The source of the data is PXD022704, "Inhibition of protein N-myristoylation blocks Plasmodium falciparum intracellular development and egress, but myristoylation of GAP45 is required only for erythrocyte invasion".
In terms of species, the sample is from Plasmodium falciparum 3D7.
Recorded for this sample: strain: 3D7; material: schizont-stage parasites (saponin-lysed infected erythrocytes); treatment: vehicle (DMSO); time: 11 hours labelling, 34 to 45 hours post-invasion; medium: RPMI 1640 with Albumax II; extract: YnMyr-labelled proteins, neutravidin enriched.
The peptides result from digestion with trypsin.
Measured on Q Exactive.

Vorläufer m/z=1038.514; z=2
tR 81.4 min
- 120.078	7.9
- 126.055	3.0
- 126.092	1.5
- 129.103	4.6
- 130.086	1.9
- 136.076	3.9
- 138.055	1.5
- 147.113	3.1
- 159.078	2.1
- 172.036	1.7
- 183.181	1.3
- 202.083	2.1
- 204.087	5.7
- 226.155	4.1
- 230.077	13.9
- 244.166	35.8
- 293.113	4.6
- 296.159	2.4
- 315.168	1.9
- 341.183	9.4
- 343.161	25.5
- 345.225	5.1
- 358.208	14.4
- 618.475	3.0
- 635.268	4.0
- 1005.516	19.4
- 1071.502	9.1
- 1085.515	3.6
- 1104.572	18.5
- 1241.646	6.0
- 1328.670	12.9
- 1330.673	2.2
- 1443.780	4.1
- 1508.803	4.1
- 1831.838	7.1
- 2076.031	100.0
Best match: NDIYELSHVNFC[Carbamidomethyl]LLNPK
Assignment confidence: high
PTMs: carbamidomethylation on C12
Molecular formula: C93H142N24O28S
Bonds covered: 9 of 16
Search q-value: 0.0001
Source protein: Rhoptry-associated protein 1 (PF3D7_1410400, Q8ILZ1)
Taxon: Plasmodium falciparum
Precursor neutral mass: 2075.013 Da
Interpreted peaks:
precursor: 2076.031
y2: 244.166
b3: 343.161
y8: 1005.516
y3: 358.208
b2: 230.077
y11: 1328.670
y3-NH3: 341.183
b9: 1071.502
y10: 1241.646
y1-H2O: 129.103
int YE: 293.113
y2-H2O: 226.155
b5: 635.268
Imm-Y: 136.076
y1: 147.113
a2: 202.083
y1-NH3: 130.086
a3: 315.168